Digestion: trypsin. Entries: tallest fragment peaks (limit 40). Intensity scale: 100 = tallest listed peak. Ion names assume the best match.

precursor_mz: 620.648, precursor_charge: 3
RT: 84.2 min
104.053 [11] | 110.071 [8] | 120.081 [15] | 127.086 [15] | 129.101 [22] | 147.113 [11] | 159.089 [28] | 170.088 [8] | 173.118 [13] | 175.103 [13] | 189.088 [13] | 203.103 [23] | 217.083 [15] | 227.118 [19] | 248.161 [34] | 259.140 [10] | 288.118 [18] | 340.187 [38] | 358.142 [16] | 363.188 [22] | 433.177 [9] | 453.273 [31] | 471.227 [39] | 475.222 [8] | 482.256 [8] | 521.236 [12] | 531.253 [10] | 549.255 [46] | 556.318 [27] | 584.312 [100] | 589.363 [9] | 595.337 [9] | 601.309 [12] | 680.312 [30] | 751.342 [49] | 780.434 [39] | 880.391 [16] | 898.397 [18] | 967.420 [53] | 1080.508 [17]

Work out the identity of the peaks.
147.113,y1 +K
248.161,y2 +T
363.188,y3 +D
680.312,y5 +MW
751.342,y6 +A
880.391,y7 +E
967.420,y8 +S
1080.508,y9 +L
358.142,b3 +MPE
471.227,b4 +L
584.312,b5 +I
780.434,b7 +PV
129.101,y1-H2O
531.253,y4-H2O
556.318,a5
189.088,int. SE-CO
217.083,int. SE
288.118,int. SEA
340.187,int. PEL
453.273,int. PELI
104.053,immonium M
159.089,immonium W

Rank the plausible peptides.
MPELIPVLSEAMWDTK
Certainty: 99%